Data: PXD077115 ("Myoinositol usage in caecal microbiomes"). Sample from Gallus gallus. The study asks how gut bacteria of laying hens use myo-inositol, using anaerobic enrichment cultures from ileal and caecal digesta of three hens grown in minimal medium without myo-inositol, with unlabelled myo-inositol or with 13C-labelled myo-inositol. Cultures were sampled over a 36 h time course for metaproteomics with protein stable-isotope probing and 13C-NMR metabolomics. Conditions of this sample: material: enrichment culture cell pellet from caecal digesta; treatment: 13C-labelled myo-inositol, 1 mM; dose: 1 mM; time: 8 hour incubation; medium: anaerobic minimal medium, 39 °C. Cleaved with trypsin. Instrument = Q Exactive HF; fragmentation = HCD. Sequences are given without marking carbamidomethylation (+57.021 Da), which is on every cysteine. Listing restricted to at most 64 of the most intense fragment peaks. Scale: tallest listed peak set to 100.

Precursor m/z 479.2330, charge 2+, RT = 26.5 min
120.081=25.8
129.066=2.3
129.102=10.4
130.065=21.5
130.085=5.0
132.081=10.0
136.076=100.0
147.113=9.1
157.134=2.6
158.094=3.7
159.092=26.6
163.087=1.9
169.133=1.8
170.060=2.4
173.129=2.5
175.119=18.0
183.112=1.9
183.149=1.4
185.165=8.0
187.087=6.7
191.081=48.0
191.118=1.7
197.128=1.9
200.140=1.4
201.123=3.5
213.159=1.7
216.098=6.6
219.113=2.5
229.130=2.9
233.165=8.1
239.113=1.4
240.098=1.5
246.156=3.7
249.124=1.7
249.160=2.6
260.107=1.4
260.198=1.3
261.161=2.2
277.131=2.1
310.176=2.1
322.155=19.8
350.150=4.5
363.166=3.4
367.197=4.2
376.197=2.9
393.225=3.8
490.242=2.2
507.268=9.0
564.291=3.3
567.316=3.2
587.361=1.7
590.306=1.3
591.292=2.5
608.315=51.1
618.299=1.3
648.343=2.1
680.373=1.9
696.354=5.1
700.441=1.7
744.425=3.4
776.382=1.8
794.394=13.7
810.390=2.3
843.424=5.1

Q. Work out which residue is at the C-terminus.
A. Arginine, R.

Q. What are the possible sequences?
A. YWTNFAR
How sure: high

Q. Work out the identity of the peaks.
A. 175.119 -> y1, 246.156 -> y2, 393.225 -> y3, 507.268 -> y4, 608.315 -> y5, 794.394 -> y6, 350.150 -> b2, 158.094 -> y1-NH3, 229.130 -> y2-NH3, 376.197 -> y3-NH3, 490.242 -> y4-NH3, 590.306 -> y5-H2O, 591.292 -> y5-NH3, 776.382 -> y6-H2O, 322.155 -> a2, 191.118 -> FA-CO internal, 216.098 -> TN internal, 219.113 -> FA internal, 363.166 -> TNF internal, 120.081 -> imm. F, 136.076 -> imm. Y, 159.092 -> imm. W
Probable second peptide in the scan: IFESLGYK (2+), giving 147.113 -> y1, 261.161 -> b2, 310.176 -> y2, 367.197 -> y3, 567.316 -> y5, 696.354 -> y6, 843.424 -> y7